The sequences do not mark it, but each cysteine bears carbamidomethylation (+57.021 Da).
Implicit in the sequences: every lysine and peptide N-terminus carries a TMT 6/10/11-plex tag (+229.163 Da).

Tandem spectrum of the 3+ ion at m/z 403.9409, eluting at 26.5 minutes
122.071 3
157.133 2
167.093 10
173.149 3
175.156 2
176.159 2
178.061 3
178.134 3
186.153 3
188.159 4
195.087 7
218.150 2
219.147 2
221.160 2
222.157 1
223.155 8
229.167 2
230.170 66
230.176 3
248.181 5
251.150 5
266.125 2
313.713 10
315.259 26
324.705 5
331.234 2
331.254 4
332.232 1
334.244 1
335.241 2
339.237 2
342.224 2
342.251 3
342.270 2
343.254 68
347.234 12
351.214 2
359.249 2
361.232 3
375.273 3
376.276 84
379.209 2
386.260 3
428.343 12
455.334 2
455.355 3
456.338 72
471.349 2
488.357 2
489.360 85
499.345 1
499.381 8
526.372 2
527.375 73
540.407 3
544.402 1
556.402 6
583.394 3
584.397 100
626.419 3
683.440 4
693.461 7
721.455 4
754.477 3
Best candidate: LLAGHLK [99%]
Mods: only the fixed ones; Molecular formula: C51[13C]8H102N12[15N]2O12; Monoisotopic mass: 1208.8011 Da; Precursor mass error: -0.2 ppm; Measured neutral mass: 1208.801 Da; Residues whose order the peaks leave open: none
Peak assignments:
* 376.276 = y1+
* 489.360 = y2+
* 626.419 = y3+
* 313.713 = y3++
* 683.440 = y4+
* 342.224 = y4++
* 754.477 = y5+
* 343.254 = b1+
* 456.338 = b2+
* 527.375 = b3+
* 584.397 = b4+
* 721.455 = b5+
* 361.232 = b5++
* 359.249 = y1-NH3+
* 471.349 = y2-H2O+
* 315.259 = a1+
* 428.343 = a2+
* 499.381 = a3+
* 556.402 = a4+
* 693.461 = a5+
* 167.093 = internal-GH-CO
* 195.087 = internal-GH
* 223.155 = internal-HL-CO
* 251.150 = internal-HL
* 266.125 = internal-AGH
* 379.209 = internal-LAGH
* 230.170 = cleaved tag

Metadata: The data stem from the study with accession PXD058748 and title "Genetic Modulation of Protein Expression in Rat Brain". The sample comes from Rattus norvegicus. The sample: material: whole brain. Proteolytic enzyme: trypsin. Instrument: Orbitrap Fusion, HCD.